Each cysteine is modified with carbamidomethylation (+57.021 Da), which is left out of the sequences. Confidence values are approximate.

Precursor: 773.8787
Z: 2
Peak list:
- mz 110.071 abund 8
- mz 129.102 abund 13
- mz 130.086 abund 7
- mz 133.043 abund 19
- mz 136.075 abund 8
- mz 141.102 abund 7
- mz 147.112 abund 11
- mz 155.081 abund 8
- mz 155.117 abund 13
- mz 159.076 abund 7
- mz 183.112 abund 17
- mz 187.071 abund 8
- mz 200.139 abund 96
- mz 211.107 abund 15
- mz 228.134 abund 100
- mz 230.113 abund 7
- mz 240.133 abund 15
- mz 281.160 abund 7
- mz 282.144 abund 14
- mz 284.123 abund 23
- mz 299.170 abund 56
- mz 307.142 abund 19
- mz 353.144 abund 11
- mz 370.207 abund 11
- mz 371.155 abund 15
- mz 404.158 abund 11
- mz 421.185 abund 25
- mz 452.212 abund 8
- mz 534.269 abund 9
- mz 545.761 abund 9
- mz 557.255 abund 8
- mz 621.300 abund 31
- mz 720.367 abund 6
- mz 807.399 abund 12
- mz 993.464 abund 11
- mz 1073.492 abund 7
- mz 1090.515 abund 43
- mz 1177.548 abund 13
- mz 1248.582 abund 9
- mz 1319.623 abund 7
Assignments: y1-H2O at 129.102 | y1-NH3 at 130.086 | immonium C(cam) at 133.043 | y1 at 147.112 | int PG at 155.081 | int AS at 159.076 | int GE at 187.071 | a2 at 200.139 | b2-NH3 at 211.107 | b2 at 228.134 | int AAS at 230.113 | b3-H2O at 281.160 | b3-NH3 at 282.144 | int PGE at 284.123 | b3 at 299.170 | y2 at 307.142 | b4 at 370.207 | int SPGE at 371.155 | y3-NH3 at 404.158 | y3 at 421.185 | y4 at 534.269 | y10++ at 545.761 | int PGESVS at 557.255 | y5 at 621.300 | y6 at 720.367 | y7 at 807.399 | y9 at 993.464 | y10-NH3 at 1073.492 | y10 at 1090.515 | y11 at 1177.548 | y12 at 1248.582 | y13 at 1319.623
Proposed peptide: NLAASPGESVSINCK
Reliability: 0.99
Mods: only the fixed ones | Calculated mass: 1545.7457 Da | Precursor error: -1.8 ppm | Intensity explained: 88% | Measured neutral mass: 1545.743 Da | Cleavage: one end was not made by the enzyme

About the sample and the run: The sample was prepared from Rattus norvegicus. Sample conditions: method: nanoLC-MS/MS, data-dependent acquisition, label-free. Proteins were proteolysed with trypsin.